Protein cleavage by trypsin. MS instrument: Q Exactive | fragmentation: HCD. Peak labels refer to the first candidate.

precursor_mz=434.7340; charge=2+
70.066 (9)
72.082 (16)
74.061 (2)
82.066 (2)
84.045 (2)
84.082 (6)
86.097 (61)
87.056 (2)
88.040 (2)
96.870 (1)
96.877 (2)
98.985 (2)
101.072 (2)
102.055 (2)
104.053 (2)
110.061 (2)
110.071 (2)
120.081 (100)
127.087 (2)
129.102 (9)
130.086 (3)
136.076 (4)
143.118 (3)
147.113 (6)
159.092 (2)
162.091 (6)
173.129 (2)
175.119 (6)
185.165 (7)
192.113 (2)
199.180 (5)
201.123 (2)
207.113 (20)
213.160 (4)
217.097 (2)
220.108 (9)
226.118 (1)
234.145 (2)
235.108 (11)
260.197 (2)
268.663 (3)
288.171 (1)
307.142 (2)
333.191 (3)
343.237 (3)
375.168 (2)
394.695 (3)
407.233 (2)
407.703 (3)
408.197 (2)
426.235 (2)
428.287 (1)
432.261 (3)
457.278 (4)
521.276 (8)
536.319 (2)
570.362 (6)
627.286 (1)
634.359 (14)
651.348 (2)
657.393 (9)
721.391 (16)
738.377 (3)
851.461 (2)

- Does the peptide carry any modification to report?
  Yes, the peptide carries oxidation on M5.

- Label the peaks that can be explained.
  147.113 y1, 260.197 y2, 407.233 y3, 521.276 y4, 634.359 y5, 721.391 y6, 235.108 b2, 129.102 y1-H2O, 130.086 y1-NH3, 343.237 y3-CH4SO, 457.278 y4-CH4SO, 570.362 y5-CH4SO, 657.393 y6-CH4SO, 217.097 b2-H2O, 207.113 a2, 173.129 int(SL-CO), 201.123 int(SL), 375.168 int(LNM[+15.9949]), 84.082 imm K-NH3, 86.097 imm L/I, 87.056 imm N, 104.053 imm M, 120.081 imm F

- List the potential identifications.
  FSLNM[+15.9949]LK
Probability: 0.99